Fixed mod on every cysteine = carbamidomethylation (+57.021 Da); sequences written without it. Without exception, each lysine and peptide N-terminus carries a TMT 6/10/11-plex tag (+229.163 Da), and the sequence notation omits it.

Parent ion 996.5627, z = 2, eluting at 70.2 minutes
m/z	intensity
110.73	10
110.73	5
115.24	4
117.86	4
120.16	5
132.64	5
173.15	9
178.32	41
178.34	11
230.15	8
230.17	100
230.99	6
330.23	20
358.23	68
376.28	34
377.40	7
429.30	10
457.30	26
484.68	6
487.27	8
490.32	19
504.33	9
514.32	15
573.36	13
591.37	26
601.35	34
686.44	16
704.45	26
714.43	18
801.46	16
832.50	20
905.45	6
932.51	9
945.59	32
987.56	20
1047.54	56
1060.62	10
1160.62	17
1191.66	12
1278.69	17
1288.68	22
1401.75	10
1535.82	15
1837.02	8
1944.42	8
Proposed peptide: QVGSISMDLQLTNK (99%)
PTMs: only the fixed ones
Calculated monoisotopic mass: 1991.1127 Da
Precursor error: -0.9 ppm
Share of listed intensity explained: 81%
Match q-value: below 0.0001
Species: Homo sapiens
Neutral mass: 1991.111 Da
Residues the ladder does not order: none
Fragment annotation:
110.73	10	unassigned
110.73	5	unassigned
115.24	4	unassigned
117.86	4	unassigned
120.16	5	unassigned
132.64	5	unassigned
173.15	9	unassigned
178.32	41	unassigned
178.34	11	unassigned
230.15	8	unassigned
230.17	100	whole tag
230.99	6	unassigned
330.23	20	a1
358.23	68	b1
376.28	34	y1
377.40	7	unassigned
429.30	10	a2
457.30	26	b2
484.68	6	unassigned
487.27	8	unassigned
490.32	19	y2
504.33	9	unassigned
514.32	15	b3
573.36	13	y3-H2O
591.37	26	y3
601.35	34	b4
686.44	16	y4-H2O
704.45	26	y4
714.43	18	b5
801.46	16	b6
832.50	20	y5
905.45	6	unassigned
932.51	9	b7
945.59	32	y6
987.56	20	prec-H2O²⁺
1047.54	56	b8
1060.62	10	y7
1160.62	17	b9
1191.66	12	y8
1278.69	17	y9
1288.68	22	b10
1401.75	10	b11
1535.82	15	y12
1837.02	8	unassigned
1944.42	8	unassigned

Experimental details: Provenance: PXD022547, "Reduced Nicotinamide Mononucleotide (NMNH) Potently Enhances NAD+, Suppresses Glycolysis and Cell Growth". The sample material stems from Homo sapiens. Sample details: material: cultured cells. Proteins were subjected to digestion with trypsin. Fragmentation: HCD; instrument: Orbitrap Fusion Lumos.